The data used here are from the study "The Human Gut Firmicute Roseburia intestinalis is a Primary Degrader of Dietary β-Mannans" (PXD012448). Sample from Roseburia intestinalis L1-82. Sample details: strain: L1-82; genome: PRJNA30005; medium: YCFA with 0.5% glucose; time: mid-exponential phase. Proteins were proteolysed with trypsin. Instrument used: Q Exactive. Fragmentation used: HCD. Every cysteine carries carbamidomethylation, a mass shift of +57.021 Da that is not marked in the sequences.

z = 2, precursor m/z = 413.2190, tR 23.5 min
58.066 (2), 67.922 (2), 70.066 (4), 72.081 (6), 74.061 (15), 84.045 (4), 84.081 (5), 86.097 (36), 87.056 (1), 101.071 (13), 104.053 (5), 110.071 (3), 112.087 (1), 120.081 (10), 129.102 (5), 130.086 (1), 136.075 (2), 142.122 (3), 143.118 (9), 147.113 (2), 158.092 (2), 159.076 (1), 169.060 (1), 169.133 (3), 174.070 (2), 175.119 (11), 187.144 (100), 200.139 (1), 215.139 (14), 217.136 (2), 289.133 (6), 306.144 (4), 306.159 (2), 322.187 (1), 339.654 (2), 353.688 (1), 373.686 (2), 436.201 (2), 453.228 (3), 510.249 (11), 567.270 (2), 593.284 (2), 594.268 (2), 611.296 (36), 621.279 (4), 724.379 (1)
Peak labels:
ion	m/z
y1	175.119
y2	306.159
y3	453.228
y4	510.249
y5	611.296
y6	724.379
b2	215.139
y1-NH3	158.092
y2-NH3	289.133
y3-NH3	436.201
y5-H2O	593.284
y5-NH3	594.268
y6-H2O++	353.688
a1	74.061
a2	187.144
internal TG	159.076
internal TGF	306.144
immonium L/I	86.097
immonium M	104.053
immonium R-NH3	112.087
immonium F	120.081
Best hit: TLTGFMR
Match confidence: confident, 99%
Modified residues: none | Chemical formula: C36H60N10O10S | Mass error: +2.4 ppm | Share of listed intensity explained: 76% | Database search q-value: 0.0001 | Organism: Roseburia intestinalis | Neutral mass: 824.423 Da